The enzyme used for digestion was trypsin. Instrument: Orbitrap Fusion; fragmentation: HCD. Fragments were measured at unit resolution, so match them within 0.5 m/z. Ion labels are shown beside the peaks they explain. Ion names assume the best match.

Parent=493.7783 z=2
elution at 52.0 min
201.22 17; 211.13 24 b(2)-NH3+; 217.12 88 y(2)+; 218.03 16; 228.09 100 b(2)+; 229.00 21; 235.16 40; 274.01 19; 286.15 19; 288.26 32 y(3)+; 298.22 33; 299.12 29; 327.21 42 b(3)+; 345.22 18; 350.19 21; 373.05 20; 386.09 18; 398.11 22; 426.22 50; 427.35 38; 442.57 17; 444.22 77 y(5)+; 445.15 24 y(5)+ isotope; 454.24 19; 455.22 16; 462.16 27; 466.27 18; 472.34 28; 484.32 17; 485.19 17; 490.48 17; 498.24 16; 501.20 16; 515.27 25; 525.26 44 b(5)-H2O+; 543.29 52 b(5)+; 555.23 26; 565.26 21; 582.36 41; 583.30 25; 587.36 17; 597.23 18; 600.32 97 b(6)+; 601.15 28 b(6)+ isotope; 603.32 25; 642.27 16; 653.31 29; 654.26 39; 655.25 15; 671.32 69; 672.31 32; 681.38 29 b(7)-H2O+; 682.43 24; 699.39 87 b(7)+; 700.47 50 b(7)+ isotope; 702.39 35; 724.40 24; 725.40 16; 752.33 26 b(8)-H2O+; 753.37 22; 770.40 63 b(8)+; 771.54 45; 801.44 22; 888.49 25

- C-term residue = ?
  V, that is, valine.

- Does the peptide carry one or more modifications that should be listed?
  Nope.

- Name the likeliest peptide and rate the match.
  - VQVSEGVAVV: high, 99%

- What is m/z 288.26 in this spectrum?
  m/z 288.26 represents y(3)+, namely the last 3 residues (AVV), charge 1+.

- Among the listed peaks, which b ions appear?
  b2, b3, b5, b6, b7 and b8.

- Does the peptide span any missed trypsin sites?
  Zero missed sites.